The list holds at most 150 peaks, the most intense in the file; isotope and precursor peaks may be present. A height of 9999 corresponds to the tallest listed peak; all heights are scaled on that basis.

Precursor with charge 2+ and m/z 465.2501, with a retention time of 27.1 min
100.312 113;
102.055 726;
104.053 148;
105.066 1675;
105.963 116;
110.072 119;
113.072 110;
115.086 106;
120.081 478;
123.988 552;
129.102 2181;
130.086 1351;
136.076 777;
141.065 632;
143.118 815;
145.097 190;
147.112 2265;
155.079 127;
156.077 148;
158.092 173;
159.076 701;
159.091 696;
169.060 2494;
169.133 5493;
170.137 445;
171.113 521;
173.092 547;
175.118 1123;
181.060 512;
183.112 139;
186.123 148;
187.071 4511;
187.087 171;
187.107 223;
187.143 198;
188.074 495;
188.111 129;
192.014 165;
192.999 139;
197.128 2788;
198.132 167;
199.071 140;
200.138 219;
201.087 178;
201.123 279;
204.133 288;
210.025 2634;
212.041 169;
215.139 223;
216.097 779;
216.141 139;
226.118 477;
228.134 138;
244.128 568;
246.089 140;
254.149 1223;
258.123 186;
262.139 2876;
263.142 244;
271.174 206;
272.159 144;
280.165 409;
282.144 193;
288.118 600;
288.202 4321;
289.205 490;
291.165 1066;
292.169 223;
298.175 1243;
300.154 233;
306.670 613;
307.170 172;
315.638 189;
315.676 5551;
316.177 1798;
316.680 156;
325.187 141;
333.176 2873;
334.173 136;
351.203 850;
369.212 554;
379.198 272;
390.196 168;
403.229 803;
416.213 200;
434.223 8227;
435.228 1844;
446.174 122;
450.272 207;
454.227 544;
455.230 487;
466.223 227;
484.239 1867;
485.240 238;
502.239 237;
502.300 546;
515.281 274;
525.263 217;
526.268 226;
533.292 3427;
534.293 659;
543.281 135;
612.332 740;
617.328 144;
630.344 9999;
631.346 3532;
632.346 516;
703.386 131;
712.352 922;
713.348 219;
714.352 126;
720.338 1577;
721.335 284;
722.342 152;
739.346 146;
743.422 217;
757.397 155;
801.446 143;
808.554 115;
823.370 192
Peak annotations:
a1 102.055
y1-H2O 129.102
y1-NH3 130.086
int. GL-CO 143.118
int. TA-CO 145.097
y1 147.112
int. TA-H2O 155.079
a2 159.076
b2-H2O 169.060
int. PV-CO 169.133
int. PV-CO M+1 170.137
int. GL 171.113
int. TA 173.092
int. VT-H2O 183.112
b2 187.071
int. PV 197.128
int. PV M+1 198.132
int. VT 201.123
y2-H2O 244.128
y2 262.139
y2 M+1 263.142
a3 272.159
int. PVT-H2O 280.165
b3-H2O 282.144
int. TAD 288.118
int. PVT 298.175
b3 300.154
y6-H2O++ 306.670
y6-H2O++ M+1 307.170
y6++ 315.676
y6++ M+1 316.177
y6++ M+2 316.680
y3 333.176
int. PVTA 369.212
b4-H2O 379.198
y4-H2O 416.213
y4 434.223
y4 M+1 435.228
int. PVTAD 484.239
int. PVTAD M+1 485.240
y5-H2O 515.281
y5 533.292
y5 M+1 534.293
y6-H2O 612.332
y6 630.344
y6 M+1 631.346
y6 M+2 632.346
y7 743.422
Sequence: EGLPVTADK
How sure: confident, 99%
PTMs: none
Mass error: -1.0 ppm
Matched intensity: 70%
Bond coverage: 7 of 8
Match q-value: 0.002
Order not shown by the fragments: E1-G2

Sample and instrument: The protease used was trypsin. The spectra were recorded on Q Exactive.